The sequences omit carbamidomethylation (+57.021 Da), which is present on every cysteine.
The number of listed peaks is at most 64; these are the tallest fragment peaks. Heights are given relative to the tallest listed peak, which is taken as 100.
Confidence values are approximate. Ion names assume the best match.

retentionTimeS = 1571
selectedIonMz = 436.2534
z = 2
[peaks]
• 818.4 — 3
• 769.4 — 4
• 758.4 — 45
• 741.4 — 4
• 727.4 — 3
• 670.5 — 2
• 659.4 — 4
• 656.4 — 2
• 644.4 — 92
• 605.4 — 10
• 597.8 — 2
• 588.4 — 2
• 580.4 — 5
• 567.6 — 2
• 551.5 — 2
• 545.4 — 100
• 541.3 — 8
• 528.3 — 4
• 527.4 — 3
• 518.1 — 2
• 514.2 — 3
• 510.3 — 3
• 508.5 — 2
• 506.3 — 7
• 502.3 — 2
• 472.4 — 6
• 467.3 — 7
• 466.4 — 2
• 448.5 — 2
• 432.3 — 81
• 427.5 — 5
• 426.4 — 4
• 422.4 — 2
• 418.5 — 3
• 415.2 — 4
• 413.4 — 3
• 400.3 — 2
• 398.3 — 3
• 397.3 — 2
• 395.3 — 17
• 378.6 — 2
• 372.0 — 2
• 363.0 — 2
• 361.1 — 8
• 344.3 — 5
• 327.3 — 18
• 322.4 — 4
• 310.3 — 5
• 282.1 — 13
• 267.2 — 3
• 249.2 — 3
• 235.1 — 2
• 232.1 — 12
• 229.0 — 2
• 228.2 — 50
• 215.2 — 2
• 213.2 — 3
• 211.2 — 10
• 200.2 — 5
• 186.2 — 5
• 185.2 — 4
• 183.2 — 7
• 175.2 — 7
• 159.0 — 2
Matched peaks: 175.2 y1 +R, 232.1 y2 +G, 361.1 y3 +E, 432.3 y4 +A, 545.4 y5 +L, 644.4 y6 +V, 758.4 y7 +N, 228.2 b2 +LN, 327.3 b3 +V, 215.2 y2-NH3, 415.2 y4-NH3, 527.4 y5-H2O, 528.3 y5-NH3, 741.4 y7-NH3, 211.2 b2-NH3, 310.3 b3-NH3, 200.2 a2
Putative peptide: LNVLAEGR
Chance of being right: 85%
Could also be: LNVIAEGR - 15%
Leucine and isoleucine cannot be told apart here.
Mods: none
Monoisotopic mass: 870.4923 Da
Precursor mass error: -0.1 ppm
Backbone bonds with an ion: 7 of 7
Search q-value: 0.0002
Precursor neutral mass: 870.492 Da
Order not shown by the fragments: none

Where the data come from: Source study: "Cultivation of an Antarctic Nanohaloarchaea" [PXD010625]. Sample details: run type: fraction series; organism: Candidatus Nanohaloarchaeum antarcticus with Halorubrum lacusprofundi (enrichment co-culture); material: cells (whole cell protein extract); extract: SDS-PAGE gel slice, in-gel trypsin digest; fraction: gel slice 52-95 kDa. Protease: trypsin. Data were collected on Orbitrap Fusion Lumos. Fragment masses are of low resolution, good to about 0.5 m/z.